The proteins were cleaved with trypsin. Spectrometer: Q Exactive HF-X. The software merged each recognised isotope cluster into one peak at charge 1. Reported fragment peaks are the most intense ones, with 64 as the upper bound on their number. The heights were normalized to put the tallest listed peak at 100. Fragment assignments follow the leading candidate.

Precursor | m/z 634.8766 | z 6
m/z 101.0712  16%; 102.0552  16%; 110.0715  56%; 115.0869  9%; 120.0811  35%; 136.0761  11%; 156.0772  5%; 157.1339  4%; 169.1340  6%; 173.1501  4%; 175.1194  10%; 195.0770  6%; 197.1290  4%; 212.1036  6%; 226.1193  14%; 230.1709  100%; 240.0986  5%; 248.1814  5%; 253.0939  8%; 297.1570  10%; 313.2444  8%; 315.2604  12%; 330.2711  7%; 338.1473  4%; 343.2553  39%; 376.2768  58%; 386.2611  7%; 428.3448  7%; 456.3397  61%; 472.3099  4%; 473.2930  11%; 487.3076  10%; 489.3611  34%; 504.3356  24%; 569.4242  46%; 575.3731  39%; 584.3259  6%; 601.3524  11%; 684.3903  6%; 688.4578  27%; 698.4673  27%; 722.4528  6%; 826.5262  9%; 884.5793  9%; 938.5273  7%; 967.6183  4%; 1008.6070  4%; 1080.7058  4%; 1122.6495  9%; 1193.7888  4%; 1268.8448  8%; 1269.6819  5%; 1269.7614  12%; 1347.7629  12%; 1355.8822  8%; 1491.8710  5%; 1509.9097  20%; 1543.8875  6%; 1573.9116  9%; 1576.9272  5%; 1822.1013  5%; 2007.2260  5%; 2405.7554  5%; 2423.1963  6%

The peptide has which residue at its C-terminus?
K = lysine.

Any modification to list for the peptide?
Yes. Modification entry: a TMT 6/10/11-plex tag on the N-terminus, oxidation on M6, a TMT 6/10/11-plex tag on K8, a TMT 6/10/11-plex tag on K18 and a TMT 6/10/11-plex tag on K25.

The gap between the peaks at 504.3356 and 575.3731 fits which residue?
Gap: 71.0375 | Match: alanine (A) | Residue mass: 71.0371

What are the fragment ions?
376.28 (y1), 504.34 (y2), 575.37 (y3), 688.46 (y4), 884.58 (y6), 1355.88 (y8), 1822.10 (y12), 343.26 (b1), 456.34 (b2), 569.42 (b3), 698.47 (b4), 826.53 (b5), 1573.91 (b9), 487.31 (y2-NH3), 1509.91 (b9-CH4SO), 315.26 (a1), 428.34 (a2), 169.13 (internal PV-CO), 197.13 (internal PV), 212.10 (internal NP), 226.12 (internal PQ), 297.16 (internal PQA), 472.31 (internal K(+229.16)N), 473.29 (internal K(+229.16)D), 601.35 (internal QK(+229.16)D), 722.45 (internal HLK(+229.16)N), 101.07 (imm(Q)), 102.06 (imm(E)), 110.07 (imm(H)), 230.17 (cleaved tag)

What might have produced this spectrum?
(+229.16)-LILEQM(+15.99)QK(+229.16)DPQALSEHLK(+229.16)NPVIAQK(+229.16)
Certainty: 99%

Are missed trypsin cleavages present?
2: after K8 and K18.

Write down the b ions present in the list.
b1, b2, b3, b4, b5 and b9.

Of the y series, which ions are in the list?
y1, y2, y3, y4, y6, y8 and y12.

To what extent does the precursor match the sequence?
The error is +0.1 ppm, given a calculated m/z of 634.8765.